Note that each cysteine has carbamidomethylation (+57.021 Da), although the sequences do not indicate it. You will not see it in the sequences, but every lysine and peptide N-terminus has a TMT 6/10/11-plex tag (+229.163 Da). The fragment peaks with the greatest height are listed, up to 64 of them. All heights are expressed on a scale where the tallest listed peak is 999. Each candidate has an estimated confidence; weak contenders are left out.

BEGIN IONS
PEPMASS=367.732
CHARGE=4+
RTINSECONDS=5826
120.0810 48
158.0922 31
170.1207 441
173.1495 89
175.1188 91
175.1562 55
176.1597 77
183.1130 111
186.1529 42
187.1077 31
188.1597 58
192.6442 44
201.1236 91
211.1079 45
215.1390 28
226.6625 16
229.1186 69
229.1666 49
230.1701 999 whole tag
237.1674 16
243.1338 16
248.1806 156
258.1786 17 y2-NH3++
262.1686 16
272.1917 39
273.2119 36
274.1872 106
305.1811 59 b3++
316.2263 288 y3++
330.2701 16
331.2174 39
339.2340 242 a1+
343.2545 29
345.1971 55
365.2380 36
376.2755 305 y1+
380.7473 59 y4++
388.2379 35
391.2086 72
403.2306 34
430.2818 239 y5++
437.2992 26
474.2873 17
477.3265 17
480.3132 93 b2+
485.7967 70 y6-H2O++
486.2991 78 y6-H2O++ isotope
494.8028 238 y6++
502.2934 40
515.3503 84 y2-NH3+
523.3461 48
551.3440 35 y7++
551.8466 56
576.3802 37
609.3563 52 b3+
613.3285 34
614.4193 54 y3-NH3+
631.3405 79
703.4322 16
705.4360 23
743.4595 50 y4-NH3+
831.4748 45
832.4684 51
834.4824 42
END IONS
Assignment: HIEVEVRK
Assignment confidence: 99%
Theoretical neutral mass: 1466.8975 Da; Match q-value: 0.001; From protein: Nucleolar protein 11 (NOL11, Q9H8H0); Location: 412-419; Protein's organism: Homo sapiens; Stretches of unproven order: V6-R7

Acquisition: Sample organism: Homo sapiens. Sample details: material: lung tissue; clinical group: never-smoker lung adenocarcinoma without EGFR or ALK alteration; extract: tryptic peptides, high-pH reversed-phase fraction, global proteome; fraction: 20. Digested with trypsin. How were the spectra acquired? On Q Exactive, using HCD.